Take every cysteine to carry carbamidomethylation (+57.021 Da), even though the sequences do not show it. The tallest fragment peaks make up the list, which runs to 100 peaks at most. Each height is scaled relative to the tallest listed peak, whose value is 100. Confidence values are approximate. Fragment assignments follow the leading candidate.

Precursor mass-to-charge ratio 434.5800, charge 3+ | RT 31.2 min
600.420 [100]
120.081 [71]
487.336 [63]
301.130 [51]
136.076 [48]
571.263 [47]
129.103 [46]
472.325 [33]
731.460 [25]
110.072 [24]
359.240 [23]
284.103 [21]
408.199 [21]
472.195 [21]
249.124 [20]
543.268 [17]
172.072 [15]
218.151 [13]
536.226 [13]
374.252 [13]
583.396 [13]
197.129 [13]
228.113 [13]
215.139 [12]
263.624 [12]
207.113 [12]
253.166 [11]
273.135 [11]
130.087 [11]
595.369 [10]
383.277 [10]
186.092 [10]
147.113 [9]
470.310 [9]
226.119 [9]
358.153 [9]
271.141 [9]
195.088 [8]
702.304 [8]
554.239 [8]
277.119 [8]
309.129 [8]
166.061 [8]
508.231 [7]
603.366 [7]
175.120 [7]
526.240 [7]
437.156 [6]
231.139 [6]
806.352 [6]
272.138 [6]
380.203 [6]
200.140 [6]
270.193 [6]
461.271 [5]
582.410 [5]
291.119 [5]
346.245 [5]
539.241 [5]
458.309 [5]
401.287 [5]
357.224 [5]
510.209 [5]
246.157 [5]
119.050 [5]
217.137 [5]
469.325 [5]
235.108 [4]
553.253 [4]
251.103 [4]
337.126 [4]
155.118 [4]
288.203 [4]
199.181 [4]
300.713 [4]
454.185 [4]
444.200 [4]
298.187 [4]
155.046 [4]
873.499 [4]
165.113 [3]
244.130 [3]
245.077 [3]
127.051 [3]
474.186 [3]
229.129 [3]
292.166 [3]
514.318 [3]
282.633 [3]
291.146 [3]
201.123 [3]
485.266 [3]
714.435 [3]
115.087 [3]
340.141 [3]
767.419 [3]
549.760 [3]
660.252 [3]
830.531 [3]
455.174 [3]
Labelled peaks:
147.113  y1
218.151  y2
374.252  y3
487.336  y4
600.420  y5
300.713  y5²⁺
731.460  y6
830.531  y7
301.130  b2
358.153  b3
472.195  b4
571.263  b5
702.304  b6
408.199  b7²⁺
129.103  y1-H2O
130.087  y1-NH3
200.140  y2-H2O
201.123  y2-NH3
357.224  y3-NH3
469.325  y4-H2O
470.310  y4-NH3
583.396  y5-NH3
714.435  y6-NH3
340.141  b3-H2O
454.185  b4-H2O
553.253  b5-H2O
554.239  b5-NH3
273.135  a2
444.200  a4
543.268  a5
172.072  internal-GN
195.088  internal-HG
270.193  internal-LR
271.141  internal-GNV
309.129  internal-HGN
383.277  internal-LLR
514.318  internal-MLLR
110.072  H immonium
136.076  Y immonium
ID: YHGNVMLLRAK
Conf.: 0.90
Mods: none; Elemental formula: C58H96N18O14S; Organism: Homo sapiens; Measured neutral mass: 1300.718 Da

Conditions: The sample material stems from Homo sapiens. Protease for the digest: trypsin. Tandem mass spectra were obtained by HCD.